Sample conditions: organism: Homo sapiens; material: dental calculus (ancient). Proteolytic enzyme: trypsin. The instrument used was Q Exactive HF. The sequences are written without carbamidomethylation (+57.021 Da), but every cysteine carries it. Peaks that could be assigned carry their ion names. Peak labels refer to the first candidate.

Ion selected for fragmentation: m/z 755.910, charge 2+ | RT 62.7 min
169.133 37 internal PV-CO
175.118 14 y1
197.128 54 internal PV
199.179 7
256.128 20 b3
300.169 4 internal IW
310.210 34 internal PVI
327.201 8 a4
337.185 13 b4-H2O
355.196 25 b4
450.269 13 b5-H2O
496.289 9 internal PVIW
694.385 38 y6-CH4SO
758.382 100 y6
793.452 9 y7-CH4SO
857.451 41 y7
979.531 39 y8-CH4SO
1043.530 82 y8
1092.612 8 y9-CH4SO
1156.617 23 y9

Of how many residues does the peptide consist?
13 residues long.

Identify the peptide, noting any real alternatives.
SAPVIWVPEM[Oxidation]LPR, almost certain, 99%

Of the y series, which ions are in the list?
y1, y6, y7, y8 and y9.

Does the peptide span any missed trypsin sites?
No missed sites.

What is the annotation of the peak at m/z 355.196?
That peak, m/z 355.196, is b4: the first 4 residues (SAPV), charge 1+.